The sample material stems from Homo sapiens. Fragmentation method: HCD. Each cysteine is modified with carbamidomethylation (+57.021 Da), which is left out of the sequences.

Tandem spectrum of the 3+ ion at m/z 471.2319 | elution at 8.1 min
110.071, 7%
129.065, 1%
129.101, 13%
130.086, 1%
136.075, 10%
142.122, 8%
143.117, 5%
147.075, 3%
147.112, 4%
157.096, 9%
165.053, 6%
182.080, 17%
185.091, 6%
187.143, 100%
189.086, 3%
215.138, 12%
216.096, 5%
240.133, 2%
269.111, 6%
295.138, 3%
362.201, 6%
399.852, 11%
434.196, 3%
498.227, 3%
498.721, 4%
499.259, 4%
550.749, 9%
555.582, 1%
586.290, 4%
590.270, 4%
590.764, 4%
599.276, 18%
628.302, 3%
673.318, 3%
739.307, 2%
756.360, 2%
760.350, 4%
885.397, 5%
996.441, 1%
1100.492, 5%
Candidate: TIPSQEQEHSQK
Match confidence: 99%
Elemental formula: C58H94N18O23; Calculated monoisotopic mass: 1410.6739 Da; Mass error: -0.0 ppm; Share of listed intensity explained: 76%; From protein: Semenogelin-1 (SEMG1, P04279); Observed mass: 1410.674 Da
Assignments:
147.112  y1 +K
362.201  y3 +SQ
499.259  y4 +H
628.302  y5 +E
756.360  y6 +Q
885.397  y7 +E
1100.492  y9 +SQ
550.749  y9++
599.276  y10++ +P
399.852  y10+++
215.138  b2 +TI
129.101  y1-H2O
130.086  y1-NH3
434.196  y7-H2O++
996.441  y8-NH3
498.227  y8-H2O++
498.721  y8-NH3++
590.270  y10-H2O++
590.764  y10-NH3++
187.143  a2
157.096  int PS-CO
185.091  int PS
216.096  int SQ
110.071  imm(H)